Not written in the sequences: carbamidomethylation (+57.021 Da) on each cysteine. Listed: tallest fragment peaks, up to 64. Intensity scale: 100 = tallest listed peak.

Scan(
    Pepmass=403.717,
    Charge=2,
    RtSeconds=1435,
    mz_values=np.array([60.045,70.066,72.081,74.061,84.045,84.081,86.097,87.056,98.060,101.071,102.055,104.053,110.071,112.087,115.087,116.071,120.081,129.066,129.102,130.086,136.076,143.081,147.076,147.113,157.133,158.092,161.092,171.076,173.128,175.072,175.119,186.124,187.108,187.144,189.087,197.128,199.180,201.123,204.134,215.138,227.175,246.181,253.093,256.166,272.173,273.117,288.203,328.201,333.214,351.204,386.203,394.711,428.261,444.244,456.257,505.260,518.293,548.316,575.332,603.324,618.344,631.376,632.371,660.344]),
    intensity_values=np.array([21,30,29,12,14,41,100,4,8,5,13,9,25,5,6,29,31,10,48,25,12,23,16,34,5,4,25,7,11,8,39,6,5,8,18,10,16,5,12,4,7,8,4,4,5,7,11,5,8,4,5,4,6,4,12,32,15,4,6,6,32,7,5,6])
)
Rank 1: STLGDSVK
Confidence: 99%
Modified residues: none
Chemical formula: C33H59N9O14
Bonds covered: 5 of 7
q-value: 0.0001
Source protein: BTB/POZ domain-containing protein 8 (Btbd8, D3YUB6)
Organism: Mus musculus
Precursor neutral mass: 805.419 Da
Residues whose order the peaks leave open: S1-T2, G4-D5
Labelled peaks:
imm. L/I 86.097
y1-H2O 129.102
imm. K-NH3 84.081
y1 147.113
y6 618.344
y5 505.260
imm. V 72.081
a2 161.092
y1-NH3 130.086
a1 60.045
b2 189.087
imm. T 74.061
y2 246.181
y3 333.214
b2-H2O 171.076
precursor-H2O^2 394.711

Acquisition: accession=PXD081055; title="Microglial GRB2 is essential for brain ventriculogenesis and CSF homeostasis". The sample was obtained from Mus musculus. Whole brain lysed in RIPA, reduced, alkylated, chloroform/methanol precipitated, LysC/trypsin digested, C18 desalted; nanoLC (nanoACQUITY C18, 180 min gradient) on Q Exactive Plus, data-dependent top-20 HCD, label-free quantification. The sample: material: whole brain; genotype: microglia-specific Grb2 knockout (Cx3cr1-Cre Grb2 fl/fl); health: hydrocephalus. The protein sample was treated with trypsin for digestion. The mass spectrometer used was Q Exactive Plus, with HCD as the fragmentation method.